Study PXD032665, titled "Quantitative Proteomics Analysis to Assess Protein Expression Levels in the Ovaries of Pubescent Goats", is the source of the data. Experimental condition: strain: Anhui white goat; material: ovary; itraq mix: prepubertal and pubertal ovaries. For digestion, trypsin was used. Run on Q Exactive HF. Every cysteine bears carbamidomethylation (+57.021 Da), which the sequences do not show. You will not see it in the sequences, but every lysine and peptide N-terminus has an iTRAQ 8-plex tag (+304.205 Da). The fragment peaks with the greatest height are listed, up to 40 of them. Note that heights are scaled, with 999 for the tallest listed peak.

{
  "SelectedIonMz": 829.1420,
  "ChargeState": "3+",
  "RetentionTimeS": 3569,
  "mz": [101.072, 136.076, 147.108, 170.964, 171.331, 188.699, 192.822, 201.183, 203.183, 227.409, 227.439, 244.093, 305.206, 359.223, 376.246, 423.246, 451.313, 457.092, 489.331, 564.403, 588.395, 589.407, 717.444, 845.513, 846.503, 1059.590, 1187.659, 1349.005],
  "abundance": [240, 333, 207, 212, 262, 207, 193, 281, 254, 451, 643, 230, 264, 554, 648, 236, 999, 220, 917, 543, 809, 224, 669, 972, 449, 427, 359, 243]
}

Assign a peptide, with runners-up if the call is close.
ALVEQVDQLLTDYEIK (confidence 90%)

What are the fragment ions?
101.072 -> imm Q | 136.076 -> imm Y | 244.093 -> internal DQ | 376.246 -> b1 | 451.313 -> y1 | 489.331 -> b2 | 564.403 -> y2 | 588.395 -> b3 | 717.444 -> b4 | 845.513 -> b5 | 1059.590 -> b7 | 1187.659 -> b8